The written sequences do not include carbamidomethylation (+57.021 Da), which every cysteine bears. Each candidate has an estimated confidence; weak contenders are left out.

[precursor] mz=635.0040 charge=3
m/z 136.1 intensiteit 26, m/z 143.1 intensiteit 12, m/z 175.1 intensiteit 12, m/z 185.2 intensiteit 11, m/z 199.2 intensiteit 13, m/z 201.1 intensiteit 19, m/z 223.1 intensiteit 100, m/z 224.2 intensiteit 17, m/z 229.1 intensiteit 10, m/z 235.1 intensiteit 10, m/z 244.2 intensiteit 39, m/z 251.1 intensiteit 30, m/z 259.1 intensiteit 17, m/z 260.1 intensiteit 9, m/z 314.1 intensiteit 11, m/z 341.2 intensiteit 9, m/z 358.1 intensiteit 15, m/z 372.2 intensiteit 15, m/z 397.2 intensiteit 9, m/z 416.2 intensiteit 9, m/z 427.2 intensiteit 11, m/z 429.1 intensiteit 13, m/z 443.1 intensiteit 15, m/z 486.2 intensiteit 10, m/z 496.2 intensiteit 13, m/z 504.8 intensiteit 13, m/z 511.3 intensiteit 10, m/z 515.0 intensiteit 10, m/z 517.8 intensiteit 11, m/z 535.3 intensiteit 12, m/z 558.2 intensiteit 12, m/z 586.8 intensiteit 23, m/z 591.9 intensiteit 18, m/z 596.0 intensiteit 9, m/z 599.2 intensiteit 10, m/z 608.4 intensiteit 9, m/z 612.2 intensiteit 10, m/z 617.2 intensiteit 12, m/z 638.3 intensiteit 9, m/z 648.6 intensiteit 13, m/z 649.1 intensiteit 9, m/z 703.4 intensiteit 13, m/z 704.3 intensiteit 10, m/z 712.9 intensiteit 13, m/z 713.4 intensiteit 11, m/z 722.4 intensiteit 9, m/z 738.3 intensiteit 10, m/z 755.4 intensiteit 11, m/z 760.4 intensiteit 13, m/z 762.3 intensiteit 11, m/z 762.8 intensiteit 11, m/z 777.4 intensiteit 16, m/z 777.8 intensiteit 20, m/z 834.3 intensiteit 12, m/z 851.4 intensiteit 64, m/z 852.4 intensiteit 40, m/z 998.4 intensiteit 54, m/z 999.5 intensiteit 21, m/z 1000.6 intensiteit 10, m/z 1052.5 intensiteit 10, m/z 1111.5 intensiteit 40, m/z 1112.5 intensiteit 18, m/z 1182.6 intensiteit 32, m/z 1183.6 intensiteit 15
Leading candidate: SYVEELAIFPRPQEPK
Conf.: secure
Calculated mass: 1901.9887 Da | Share of listed intensity explained: 52% | Bonds covered: 9 of 15 | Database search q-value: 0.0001 | Protein's organism: Trichodesmium erythraeum | Measured neutral mass: 1901.990 Da | Residues the ladder does not order: S1-Y2, P10-E14, P15-K16
Peak assignments: [(136.1, "imm. Y"), (223.1, "a2"), (244.2, "y2"), (251.1, "b2"), (517.8, "b9-H2O^2+"), (591.9, "y10^2+"), (608.4, "b5"), (648.6, "y11^2+"), (712.9, "y12^2+"), (777.8, "y13^2+"), (851.4, "y7"), (852.4, "y7 M+1"), (998.4, "y8"), (999.5, "y8 M+1"), (1052.5, "b9"), (1111.5, "y9"), (1112.5, "y9 M+1"), (1182.6, "y10"), (1183.6, "y10 M+1")]

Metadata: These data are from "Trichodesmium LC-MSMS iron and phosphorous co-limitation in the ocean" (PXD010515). The sample was obtained from Trichodesmium erythraeum IMS101. Recorded for this sample: strain: IMS101. Proteolysis was carried out with trypsin. Instrument: Orbitrap Fusion. Fragment masses are of low resolution, good to about 0.5 m/z.